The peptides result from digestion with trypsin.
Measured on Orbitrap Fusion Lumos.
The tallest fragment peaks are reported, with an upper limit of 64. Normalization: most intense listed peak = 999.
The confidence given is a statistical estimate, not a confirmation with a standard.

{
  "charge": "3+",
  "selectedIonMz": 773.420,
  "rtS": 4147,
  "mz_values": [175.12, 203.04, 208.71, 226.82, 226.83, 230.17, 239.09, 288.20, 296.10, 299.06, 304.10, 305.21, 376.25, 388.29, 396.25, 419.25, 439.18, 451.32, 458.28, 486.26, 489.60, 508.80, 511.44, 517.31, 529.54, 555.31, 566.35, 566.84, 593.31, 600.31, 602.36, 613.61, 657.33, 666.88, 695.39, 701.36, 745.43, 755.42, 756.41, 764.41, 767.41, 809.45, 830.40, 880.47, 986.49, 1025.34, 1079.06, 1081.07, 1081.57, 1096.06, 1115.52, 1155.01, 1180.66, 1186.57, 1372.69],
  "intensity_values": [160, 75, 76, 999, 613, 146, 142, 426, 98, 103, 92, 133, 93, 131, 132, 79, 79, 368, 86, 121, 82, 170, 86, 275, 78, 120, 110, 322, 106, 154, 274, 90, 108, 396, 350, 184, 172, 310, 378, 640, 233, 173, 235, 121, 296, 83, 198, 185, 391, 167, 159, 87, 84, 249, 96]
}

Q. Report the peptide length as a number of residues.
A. Peptide length = 18 residues.

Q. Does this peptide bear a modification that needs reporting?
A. Yes. What should be reported: a TMTpro tag on the N-terminus.

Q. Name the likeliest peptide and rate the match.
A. (tmtpro)-RLNMLTVAEGVETPEQAR
Confidence: 0.99

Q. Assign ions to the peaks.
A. 175.12: y1 +R, 600.31: y5, 701.36: y6 +T, 830.40: y7 +E, 986.49: y9 +GV, 1115.52: y10 +E, 1186.57: y11 +A, 517.31: b6 2+, 566.84: b7 2+ +V, 602.36: b8 2+ +A, 666.88: b9 2+ +E, 695.39: b10 2+ +G, 809.45: b12 2+ +VE, 458.28: b5-NH3 2+, 508.80: b6-NH3 2+, 767.41: precursor-H2O 3+, 305.21: whole tag

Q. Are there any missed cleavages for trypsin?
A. 1: after R1.

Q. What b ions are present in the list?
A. b6, b7, b8, b9, b10 and b12.

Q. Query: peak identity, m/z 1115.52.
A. At m/z 1115.52: y10, corresponding to the last 10 residues (EGVETPEQAR), charge 1+.